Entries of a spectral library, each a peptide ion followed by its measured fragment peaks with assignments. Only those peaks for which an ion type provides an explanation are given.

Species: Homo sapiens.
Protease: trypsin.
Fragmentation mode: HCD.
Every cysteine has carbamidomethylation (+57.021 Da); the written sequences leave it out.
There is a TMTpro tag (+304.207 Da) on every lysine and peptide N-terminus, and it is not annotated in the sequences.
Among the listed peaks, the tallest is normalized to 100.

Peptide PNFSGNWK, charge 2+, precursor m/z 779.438
- (305.2150;100) (intact tag)
- (451.3211;97) (y1)
- (488.3172;18) (a2)
- (516.3106;74) (b2)
- (635.3845;66) (a3)
- (637.3993;80) (y2)
- (663.3791;62) (b3)
- (722.4153;16) (a4)
- (750.4109;54) (b4)
- (751.4442;33) (y3)
- (770.9240;24) (precursor-NH3 2+)
- (807.4319;28) (b5)
- (808.4629;71) (y4)
- (893.4766;16) (a6)
- (895.4960;74) (y5)
- (921.4755;82) (b6)
- (1042.5620;33) (y6)
- (1079.5586;28) (a7)
- (1107.5558;42) (b7)
- (1156.6013;14) (y7)
Estimated confidence: 0.99

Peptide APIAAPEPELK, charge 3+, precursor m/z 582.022
- (141.1022;4) (int. AP-CO)
- (169.0970;6) (int. AP)
- (199.1076;69) (int. PE-CO)
- (227.1025;87) (int. PE)
- (282.1811;5) (int. PIA)
- (298.1400;4) (int. APE)
- (305.2156;13) (intact tag)
- (340.1867;8) (int. PEL)
- (348.2577;13) (a1)
- (353.2182;4) (int. PIAA)
- (376.2526;100) (b1)
- (386.7487;4) (y4-H2O 2+)
- (395.7541;39) (y4 2+)
- (451.3210;74) (y1)
- (473.3057;8) (b2)
- (558.3942;16) (a3)
- (564.4044;78) (y2)
- (586.3887;68) (b3)
- (629.4294;9) (a4)
- (657.4255;90) (b4)
- (675.4362;8) (y3-H2O)
- (693.4470;33) (y3)
- (700.4669;8) (a5)
- (728.4625;71) (b5)
- (790.4992;72) (y4)
- (901.5302;7) (y5-H2O)
- (919.5410;3) (y5)
- (954.5571;9) (b7)
- (1016.5947;5) (y6)
Estimated confidence: 0.99

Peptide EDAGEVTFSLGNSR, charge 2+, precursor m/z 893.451
- (120.0807;38) (immonium F)
- (158.0923;30) (y1-NH3)
- (175.1187;82) (y1)
- (305.2161;35) (intact tag)
- (406.2632;22) (a1)
- (433.2141;28) (y4)
- (434.2572;60) (b1)
- (549.2845;100) (b2)
- (620.3186;23) (b3)
- (633.3284;30) (y6)
- (780.3975;27) (y7)
- (806.3838;91) (b5)
- (881.4459;21) (y8)
- (884.9409;27) (precursor-NH3 2+)
- (905.4514;30) (b6)
- (980.5153;38) (y9)
- (1237.6140;97) (y12)
Estimated confidence: 0.99

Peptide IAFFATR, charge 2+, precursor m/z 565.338
- (112.0872;17) (immonium R-NH3)
- (120.0808;73) (immonium F)
- (158.0925;25) (y1-NH3)
- (175.1189;100) (y1)
- (259.1400;20) (y2-NH3)
- (305.2156;28) (intact tag)
- (330.1778;11) (y3-NH3)
- (366.1815;18) (int. AFF)
- (418.3010;34) (b1)
- (477.2442;11) (y4-NH3)
- (489.3379;34) (b2)
- (636.4050;61) (b3)
- (712.3757;21) (y6)
- (783.4734;30) (b4)
- (854.5114;12) (b5)
Estimated confidence: 0.99

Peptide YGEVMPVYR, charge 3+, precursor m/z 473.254
- (175.1181;22) (y1)
- (267.6565;18) (y4 2+)
- (437.2499;25) (y3)
- (525.2954;15) (b2)
- (534.3019;85) (y4)
- (654.3425;100) (b3)
Estimated confidence: 0.98